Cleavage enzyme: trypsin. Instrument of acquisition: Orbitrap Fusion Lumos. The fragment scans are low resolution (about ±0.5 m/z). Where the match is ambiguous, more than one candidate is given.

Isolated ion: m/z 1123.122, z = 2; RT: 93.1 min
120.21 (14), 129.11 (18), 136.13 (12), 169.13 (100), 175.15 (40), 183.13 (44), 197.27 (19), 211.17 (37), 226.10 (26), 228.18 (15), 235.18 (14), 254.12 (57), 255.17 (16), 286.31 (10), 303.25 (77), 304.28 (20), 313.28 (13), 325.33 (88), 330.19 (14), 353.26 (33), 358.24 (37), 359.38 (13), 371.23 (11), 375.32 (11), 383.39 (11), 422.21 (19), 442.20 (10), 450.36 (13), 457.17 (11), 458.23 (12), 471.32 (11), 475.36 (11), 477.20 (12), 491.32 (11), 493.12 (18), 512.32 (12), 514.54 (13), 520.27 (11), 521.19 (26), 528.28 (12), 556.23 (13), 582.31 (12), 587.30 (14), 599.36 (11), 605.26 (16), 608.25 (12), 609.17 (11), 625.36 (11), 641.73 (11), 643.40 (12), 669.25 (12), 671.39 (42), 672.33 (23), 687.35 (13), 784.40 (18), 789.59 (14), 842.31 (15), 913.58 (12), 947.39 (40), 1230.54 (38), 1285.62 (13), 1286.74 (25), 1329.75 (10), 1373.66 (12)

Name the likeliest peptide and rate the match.
VGPVPIFYSPYLQLPVGDKR
Reliability: 0.99

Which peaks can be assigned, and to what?
m/z 175.15: y1+
m/z 303.25: y2+
m/z 475.36: y4+
m/z 671.39: y6+
m/z 784.40: y7+
m/z 1285.62: y11+
m/z 643.40: y11++
m/z 947.39: y16++
m/z 254.12: b3+
m/z 353.26: b4+
m/z 450.36: b5+
m/z 458.23: y4-NH3+
m/z 129.11: a2+
m/z 226.10: a3+
m/z 325.33: a4+
m/z 422.21: a5+
m/z 120.21: imm F
m/z 136.13: imm Y
m/z 672.33: y6+ isotope

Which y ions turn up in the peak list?
y1, y2, y4, y6, y7, y11 and y16.

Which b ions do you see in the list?
b3, b4 and b5.

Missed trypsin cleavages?
1, on the C-terminal side of K19.

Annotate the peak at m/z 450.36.
What appears at m/z 450.36 is b5+, namely the first 5 residues (VGPVP), charge 1+.